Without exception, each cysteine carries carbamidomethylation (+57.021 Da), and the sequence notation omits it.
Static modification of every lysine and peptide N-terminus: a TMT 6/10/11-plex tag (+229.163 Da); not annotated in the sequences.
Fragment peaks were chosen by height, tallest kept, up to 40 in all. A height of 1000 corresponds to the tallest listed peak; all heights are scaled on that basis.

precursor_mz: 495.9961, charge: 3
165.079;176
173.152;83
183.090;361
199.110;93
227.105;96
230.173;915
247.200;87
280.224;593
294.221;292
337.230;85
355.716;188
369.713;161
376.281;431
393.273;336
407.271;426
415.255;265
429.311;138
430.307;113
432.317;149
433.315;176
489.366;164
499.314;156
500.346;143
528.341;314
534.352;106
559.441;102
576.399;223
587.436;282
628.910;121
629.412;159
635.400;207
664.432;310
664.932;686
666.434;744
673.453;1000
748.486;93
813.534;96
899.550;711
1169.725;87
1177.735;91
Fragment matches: 230.173 = whole tag; 294.221 = b1²⁺; 337.230 = y4²⁺; 376.281 = y1; 407.271 = b3²⁺; 489.366 = y2; 499.314 = b5²⁺; 559.441 = a1; 576.399 = y3; 587.436 = b1; 673.453 = y4; 813.534 = b3; 899.550 = y6
Candidates, best first:
1. KPEPSIK [secure, 98%]
Mods: only the fixed ones
Chemical formula: C60[13C]12H123N12[15N]3O17
Monoisotopic mass: 1484.9535 Da
From protein: asparaginase (Dhaf_3068, B8G030)
Protein positions: 191-197
Observed mass: 1484.966 Da

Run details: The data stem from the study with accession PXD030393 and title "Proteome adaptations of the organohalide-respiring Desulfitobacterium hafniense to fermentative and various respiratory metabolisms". The origin of the sample is Desulfitobacterium hafniense DCB-2. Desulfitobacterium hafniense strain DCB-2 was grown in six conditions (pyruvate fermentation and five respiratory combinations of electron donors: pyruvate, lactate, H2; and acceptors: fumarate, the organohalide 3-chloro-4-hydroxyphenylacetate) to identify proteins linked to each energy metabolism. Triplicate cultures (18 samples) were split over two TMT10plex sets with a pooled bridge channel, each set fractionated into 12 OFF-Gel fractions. Sample conditions: strain: DCB-2; material: cells; extract: OFF-Gel peptide fraction; fraction: 11. Protease: trypsin. Instrument: Orbitrap Fusion Lumos, HCD.